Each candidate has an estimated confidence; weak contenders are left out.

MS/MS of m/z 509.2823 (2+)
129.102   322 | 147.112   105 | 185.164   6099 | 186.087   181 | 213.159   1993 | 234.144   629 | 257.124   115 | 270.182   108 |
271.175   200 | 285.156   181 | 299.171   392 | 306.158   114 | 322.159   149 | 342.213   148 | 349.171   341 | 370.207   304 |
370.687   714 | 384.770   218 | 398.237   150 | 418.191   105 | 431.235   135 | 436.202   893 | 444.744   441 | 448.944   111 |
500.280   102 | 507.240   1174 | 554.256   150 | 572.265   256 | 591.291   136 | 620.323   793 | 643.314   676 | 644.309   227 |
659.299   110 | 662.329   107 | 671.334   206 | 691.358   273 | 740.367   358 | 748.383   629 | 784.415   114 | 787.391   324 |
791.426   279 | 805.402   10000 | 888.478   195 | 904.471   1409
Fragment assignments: {"147.11": "y1", "234.14": "y2", "349.17": "y3", "436.20": "y4", "507.24": "y5", "620.32": "y6", "691.36": "y7", "748.38": "y8", "805.40": "y9", "904.47": "y10", "213.16": "b2", "270.18": "b3", "398.24": "b5", "784.42": "b9", "129.10": "y1-H2O", "418.19": "y4-H2O", "787.39": "y9-H2O", "185.16": "a2", "500.28": "precursor-H2O^2", "186.09": "int GGA", "285.16": "int VGGA", "299.17": "int GGAL"}
Call: IVGGALASDSK (confidence 0.99)
Modified residues: none
Chemical formula: C43H76N12O16
Calculated mass: 1016.5502 Da
Share of listed intensity explained: 83%
Protein: Transmembrane protease serine 13 (TMPRSS13, Q9BYE2)
Residues: 326-336
Protein's organism: Homo sapiens
Order not fixed by the main ion series: none

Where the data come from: The sample was taken from Homo sapiens. The peptides come from proteins digested with trypsin. Fragmentation by HCD.